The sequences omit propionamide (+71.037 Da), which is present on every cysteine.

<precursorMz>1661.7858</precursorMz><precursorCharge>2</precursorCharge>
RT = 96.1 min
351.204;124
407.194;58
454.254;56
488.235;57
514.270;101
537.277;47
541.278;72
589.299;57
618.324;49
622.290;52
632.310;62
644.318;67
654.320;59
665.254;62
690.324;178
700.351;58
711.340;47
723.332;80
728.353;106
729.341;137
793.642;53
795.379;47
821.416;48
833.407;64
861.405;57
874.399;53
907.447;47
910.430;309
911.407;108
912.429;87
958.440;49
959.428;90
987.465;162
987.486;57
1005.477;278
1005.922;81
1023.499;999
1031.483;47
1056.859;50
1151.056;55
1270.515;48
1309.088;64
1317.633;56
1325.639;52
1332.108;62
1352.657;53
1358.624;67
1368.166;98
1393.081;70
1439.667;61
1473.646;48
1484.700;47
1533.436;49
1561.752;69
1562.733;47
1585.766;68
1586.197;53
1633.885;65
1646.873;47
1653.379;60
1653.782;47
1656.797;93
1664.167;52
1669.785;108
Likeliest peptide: SLTTGETGYIPSNYVAPVDSIQAEEWYFGK
Assignment confidence: 0.90
Elemental formula: C152H220N34O50 | Explained intensity: 38% | Cleavages seen: 9 of 29 | From protein: Tyrosine-protein kinase Fyn (FYN, P06241) | Taxon: Homo sapiens | Measured neutral mass: 3321.557 Da
Annotation: 351.20 (y3), 514.27 (y4), 632.31 (int(PSNYVA)), 690.32 (b7), 700.35 (y5), 729.34 (b8-H2O), 861.41 (y15-H2O++), 910.43 (b9), 958.44 (y7), 1023.50 (b10), 1484.70 (b14), 1561.75 (y28++)

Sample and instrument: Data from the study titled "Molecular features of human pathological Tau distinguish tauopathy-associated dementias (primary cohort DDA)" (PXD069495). Organism of origin: Homo sapiens. Sample details: material: cerebral cortex; clinical group: Alzheimer disease; extract: sarkosyl-insoluble fraction. Proteins were proteolysed with trypsin. Tandem mass spectra were obtained on timsTOF Pro.